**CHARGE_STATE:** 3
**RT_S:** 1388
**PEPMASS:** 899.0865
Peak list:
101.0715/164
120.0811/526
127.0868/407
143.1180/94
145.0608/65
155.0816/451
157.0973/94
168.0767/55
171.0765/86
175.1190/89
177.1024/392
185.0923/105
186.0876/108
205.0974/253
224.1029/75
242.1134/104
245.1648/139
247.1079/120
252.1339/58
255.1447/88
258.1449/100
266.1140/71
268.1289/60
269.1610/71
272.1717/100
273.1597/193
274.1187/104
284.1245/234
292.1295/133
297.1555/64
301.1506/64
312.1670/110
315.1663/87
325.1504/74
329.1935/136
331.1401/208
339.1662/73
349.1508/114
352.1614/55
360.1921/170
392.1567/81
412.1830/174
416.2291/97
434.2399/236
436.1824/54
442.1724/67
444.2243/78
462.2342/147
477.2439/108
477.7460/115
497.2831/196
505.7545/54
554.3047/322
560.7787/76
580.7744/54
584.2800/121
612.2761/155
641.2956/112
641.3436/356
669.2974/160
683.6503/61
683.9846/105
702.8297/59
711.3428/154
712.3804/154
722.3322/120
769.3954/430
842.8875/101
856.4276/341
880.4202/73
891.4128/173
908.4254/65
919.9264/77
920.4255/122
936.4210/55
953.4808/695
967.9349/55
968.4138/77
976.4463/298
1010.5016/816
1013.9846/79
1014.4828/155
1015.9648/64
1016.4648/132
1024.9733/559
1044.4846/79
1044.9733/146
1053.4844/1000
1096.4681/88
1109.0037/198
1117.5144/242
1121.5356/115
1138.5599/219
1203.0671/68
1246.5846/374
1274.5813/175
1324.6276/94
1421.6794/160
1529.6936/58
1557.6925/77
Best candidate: none found

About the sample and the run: Proteins were proteolysed with trypsin. Acquisition was done on Q Exactive.